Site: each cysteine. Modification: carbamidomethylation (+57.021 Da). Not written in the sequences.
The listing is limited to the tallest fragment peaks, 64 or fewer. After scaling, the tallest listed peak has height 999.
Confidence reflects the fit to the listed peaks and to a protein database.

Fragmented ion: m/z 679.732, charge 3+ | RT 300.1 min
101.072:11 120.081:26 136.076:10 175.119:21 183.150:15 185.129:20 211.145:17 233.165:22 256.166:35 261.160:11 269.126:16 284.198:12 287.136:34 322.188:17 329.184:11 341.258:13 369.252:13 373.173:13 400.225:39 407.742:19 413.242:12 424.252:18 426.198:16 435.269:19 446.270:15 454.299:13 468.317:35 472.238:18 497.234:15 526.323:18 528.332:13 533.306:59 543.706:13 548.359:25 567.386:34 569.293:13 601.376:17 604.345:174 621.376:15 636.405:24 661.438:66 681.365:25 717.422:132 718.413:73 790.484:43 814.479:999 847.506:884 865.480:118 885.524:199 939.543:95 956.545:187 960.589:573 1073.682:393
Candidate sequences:
#1 LAALVVSVADAAAAPLASAVTR (99%)
Calculated mass: 2036.1630 Da; Matched intensity: 45%; Cleavages seen: 14 of 21; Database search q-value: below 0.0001; Precursor neutral mass: 2036.174 Da; Stretches of unproven order: L1-A2, S7-D10, A19-T21
Matched peaks: y1 at 175.119, internal-PL-CO at 183.150, b2 at 185.129, internal-PL at 211.145, b3 at 256.166, internal-ALV at 284.198, internal-ASAV at 329.184, a4 at 341.258, b4 at 369.252, internal-SVAD at 373.173, y8++ at 407.742, y4 at 446.270, b5 at 468.317, y5 at 533.306, b6 at 567.386, y6 at 604.345, b7-H2O at 636.405, y7 at 717.422, y8 at 814.479, y9 at 885.524, b10 at 939.543, y10 at 956.545

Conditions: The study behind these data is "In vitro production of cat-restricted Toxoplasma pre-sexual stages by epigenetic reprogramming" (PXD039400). The study's record names Homo sapiens and Toxoplasma gondii RH. Proteolysis was carried out with trypsin. The instrument used was Q Exactive HF.